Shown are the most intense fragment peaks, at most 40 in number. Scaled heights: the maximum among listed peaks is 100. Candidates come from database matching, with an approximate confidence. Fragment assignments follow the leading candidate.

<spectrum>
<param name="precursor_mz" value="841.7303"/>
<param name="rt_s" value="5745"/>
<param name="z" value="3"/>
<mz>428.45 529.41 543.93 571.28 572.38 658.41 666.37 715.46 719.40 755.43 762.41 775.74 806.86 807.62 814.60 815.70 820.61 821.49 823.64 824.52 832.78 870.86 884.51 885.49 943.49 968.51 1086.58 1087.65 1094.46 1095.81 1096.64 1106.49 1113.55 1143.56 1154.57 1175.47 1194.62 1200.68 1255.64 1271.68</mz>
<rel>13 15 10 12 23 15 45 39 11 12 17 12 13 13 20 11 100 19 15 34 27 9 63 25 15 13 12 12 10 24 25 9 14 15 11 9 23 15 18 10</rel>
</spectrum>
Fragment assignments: 543.93 y10++ | 571.28 y5 | 572.38 y11++ | 658.41 y6 | 715.46 y14++ | 719.40 b14++ | 755.43 b7 | 820.61 y16++ | 884.51 b8 | 885.49 b8 isotope | 1086.58 y10 | 1094.46 b10 | 1143.56 y11 | 1175.47 b23++ | 1271.68 y12
Possible identities:
  SC(pam)APPDLEPLSAQGPSDESPDALR, less likely, 35%
  something unlisted, more likely than not, 65%
Neutral mass: 2522.169 Da

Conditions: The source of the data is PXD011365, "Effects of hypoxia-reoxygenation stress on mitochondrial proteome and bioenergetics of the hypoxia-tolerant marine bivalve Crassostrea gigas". The sample is from Magallana gigas. Sample details: material: gill mitochondria; extract: phosphoprotein-enriched mitochondrial proteins. Cleavage enzyme: trypsin. Fragmentation was done with CID. Fragments were measured at unit resolution, so match them within 0.5 m/z.